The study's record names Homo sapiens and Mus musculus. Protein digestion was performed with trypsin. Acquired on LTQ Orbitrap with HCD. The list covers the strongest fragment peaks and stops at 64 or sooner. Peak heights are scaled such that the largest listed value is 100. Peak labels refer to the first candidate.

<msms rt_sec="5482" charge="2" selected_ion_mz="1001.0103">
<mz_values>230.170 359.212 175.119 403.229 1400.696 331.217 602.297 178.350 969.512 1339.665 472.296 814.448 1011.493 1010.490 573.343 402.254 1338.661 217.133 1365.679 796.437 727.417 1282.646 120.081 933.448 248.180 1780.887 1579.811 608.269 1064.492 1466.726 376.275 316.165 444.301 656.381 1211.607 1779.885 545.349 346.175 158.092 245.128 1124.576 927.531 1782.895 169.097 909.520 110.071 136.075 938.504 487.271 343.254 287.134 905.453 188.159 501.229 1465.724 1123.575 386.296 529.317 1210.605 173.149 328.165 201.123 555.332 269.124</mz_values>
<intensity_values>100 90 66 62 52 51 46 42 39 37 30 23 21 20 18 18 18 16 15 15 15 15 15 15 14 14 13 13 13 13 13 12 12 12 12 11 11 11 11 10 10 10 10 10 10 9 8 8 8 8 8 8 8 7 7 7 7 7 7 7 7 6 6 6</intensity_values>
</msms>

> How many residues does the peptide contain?
15 amino acid residues.

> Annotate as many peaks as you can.
- immonium F, 120.08
- y1-NH3+, 158.09
- y1+, 175.12
- cleaved tag, 230.17
- y2-NH3+, 287.13
- internal PFT-H2O, 328.17
- a1+, 331.22
- internal PFT, 346.18
- b1+, 359.21
- y3+, 403.23
- a2+, 444.30
- b2+, 472.30
- y4-NH3+, 501.23
- a3+, 545.35
- b3-H2O+, 555.33
- b3+, 573.34
- internal PFTFD, 608.27
- b4-CH4SO+, 656.38
- b5-CH4SO+, 727.42
- b6-CH4SO+, 814.45
- b7-CH4SO+, 927.53
- y8+, 1010.49
- y8+ 13C, 1011.49
- y9+, 1123.58
- y10+, 1210.61
- y13-CH4SO+, 1465.72

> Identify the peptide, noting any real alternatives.
[+229.1629]-ELTM[+15.9949]ASLPFTFDVER
Certainty: 0.99
Likely also present: [+229.1629]-EQDPSFMPAFLATYR/2 at m/z 1001.50, with b2+ 487.27, b3+ 602.30, b6+ 933.45, y8+ 938.50, b7+ 1064.49, y12+ 1400.70